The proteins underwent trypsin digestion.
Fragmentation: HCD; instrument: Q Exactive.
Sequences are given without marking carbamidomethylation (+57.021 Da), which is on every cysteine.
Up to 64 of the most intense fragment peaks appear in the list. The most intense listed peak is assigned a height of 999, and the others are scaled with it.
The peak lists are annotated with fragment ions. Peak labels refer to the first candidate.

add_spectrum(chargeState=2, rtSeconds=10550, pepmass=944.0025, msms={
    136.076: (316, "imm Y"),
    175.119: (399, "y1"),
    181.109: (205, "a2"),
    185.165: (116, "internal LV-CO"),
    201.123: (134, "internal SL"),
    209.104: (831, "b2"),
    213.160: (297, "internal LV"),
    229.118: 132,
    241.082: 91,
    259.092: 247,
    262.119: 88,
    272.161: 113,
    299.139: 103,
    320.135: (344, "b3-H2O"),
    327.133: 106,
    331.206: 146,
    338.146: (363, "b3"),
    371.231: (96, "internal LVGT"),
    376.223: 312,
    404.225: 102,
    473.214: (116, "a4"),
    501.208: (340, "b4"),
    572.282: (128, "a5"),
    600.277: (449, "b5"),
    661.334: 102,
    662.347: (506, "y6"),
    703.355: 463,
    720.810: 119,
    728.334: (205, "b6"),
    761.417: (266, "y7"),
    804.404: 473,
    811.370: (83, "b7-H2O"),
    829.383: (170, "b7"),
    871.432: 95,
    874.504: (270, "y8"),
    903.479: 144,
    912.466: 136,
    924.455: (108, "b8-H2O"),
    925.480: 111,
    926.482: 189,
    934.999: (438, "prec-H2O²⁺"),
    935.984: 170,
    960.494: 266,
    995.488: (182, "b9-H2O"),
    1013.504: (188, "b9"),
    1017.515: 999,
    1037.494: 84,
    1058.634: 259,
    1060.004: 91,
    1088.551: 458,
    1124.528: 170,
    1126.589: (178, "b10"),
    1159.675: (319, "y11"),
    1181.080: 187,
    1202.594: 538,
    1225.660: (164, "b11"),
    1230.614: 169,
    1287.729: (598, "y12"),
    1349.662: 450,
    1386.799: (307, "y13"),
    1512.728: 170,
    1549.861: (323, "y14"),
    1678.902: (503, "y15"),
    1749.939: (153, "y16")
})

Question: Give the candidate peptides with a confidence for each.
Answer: HAEYVQTLALVGTSLER (confidence 0.99)